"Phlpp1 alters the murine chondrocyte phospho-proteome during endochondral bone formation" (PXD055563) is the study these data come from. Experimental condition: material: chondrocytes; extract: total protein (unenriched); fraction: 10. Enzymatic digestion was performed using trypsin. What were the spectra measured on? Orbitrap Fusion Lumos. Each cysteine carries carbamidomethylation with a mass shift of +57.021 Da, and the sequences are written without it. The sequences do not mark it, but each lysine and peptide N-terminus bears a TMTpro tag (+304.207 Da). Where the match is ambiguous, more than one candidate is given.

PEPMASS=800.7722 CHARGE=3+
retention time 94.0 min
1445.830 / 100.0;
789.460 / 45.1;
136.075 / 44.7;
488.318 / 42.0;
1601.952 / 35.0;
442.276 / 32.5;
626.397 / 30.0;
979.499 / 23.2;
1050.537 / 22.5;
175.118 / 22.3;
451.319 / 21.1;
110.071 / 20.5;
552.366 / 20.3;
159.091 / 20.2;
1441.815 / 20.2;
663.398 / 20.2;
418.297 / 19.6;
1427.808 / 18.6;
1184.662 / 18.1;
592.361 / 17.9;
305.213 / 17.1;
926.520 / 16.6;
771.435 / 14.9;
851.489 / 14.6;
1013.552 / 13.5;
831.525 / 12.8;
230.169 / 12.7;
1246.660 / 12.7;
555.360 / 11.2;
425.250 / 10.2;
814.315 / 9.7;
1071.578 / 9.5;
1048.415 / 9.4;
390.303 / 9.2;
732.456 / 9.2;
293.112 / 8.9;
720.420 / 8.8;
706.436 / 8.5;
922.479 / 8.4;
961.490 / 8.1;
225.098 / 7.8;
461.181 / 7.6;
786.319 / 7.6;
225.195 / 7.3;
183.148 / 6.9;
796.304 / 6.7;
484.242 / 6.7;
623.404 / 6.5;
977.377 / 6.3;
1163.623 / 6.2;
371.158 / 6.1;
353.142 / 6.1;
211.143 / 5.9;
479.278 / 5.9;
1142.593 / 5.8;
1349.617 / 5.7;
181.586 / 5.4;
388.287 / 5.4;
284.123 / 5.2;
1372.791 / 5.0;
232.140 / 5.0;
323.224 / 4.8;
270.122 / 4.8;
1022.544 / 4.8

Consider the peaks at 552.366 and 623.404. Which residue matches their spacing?
Observed difference: 71.038. Matching residue: alanine (A). Residue mass: 71.037.

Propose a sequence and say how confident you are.
SSLAGSDGALTWVNNATK (confidence 99%)

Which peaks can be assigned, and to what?
m/z 979.50: b8
m/z 1050.54: b9
m/z 451.32: y1
m/z 552.37: y2
m/z 159.09: Imm-W
m/z 663.40: b4
m/z 592.36: b3
m/z 305.21: tag ion
m/z 851.49: y5
m/z 1246.66: b11-H2O
m/z 720.42: b5
m/z 922.48: b7
m/z 961.49: b8-H2O
m/z 623.40: y3
m/z 1163.62: b10
m/z 479.28: b2
m/z 1022.54: a9
Probable co-eluting peptide: IISNVPADSLIR/2 at m/z 801.48, with y1 175.12, y4 488.32, b4 732.46, y7 771.44, b5 831.53, y10 1071.58, y11 1184.66